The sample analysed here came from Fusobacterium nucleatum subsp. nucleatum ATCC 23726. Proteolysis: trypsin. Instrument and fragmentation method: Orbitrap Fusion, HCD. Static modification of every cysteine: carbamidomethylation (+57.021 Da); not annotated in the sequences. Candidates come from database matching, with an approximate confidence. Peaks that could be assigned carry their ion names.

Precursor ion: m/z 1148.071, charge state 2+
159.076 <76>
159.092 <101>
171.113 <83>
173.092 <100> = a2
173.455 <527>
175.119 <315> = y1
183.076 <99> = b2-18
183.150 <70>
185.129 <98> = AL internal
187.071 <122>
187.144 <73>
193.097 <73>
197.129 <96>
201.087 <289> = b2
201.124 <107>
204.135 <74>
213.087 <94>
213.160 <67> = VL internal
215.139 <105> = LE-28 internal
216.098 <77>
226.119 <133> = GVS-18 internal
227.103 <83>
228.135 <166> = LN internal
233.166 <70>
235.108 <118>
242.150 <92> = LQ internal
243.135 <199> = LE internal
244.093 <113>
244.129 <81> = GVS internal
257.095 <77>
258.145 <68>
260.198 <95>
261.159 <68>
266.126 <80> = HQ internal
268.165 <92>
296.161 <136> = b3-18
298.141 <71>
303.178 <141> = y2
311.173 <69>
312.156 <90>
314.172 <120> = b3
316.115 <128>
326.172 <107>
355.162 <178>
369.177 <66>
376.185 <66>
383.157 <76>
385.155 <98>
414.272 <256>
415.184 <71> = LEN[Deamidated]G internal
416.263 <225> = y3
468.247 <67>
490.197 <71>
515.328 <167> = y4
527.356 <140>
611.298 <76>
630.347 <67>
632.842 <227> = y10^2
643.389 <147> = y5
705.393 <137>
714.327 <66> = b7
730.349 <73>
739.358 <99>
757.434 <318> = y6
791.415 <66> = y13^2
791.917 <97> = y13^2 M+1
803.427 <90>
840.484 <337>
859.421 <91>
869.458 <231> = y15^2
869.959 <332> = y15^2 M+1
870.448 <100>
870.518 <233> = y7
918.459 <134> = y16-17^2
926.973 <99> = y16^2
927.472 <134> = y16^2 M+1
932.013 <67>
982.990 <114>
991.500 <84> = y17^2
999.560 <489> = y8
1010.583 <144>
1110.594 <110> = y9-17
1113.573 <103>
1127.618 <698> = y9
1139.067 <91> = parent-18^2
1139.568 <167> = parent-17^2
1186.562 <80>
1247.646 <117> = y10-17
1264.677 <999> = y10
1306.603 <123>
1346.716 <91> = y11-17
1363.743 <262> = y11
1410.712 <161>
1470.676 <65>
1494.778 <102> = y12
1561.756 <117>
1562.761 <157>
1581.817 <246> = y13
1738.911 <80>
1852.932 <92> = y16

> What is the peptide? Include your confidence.
EALEN[Deamidated]GVSMVHQELNQVLQR
Est. probability: 0.98

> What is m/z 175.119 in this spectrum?
It is y1 at m/z 175.119: the last residue (R), charge 1+.

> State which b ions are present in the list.
b2, b3 and b7.

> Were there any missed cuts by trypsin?
No, none.

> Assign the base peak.
m/z 1264.677 is y10: the last 10 residues (HQELNQVLQR), charge 1+.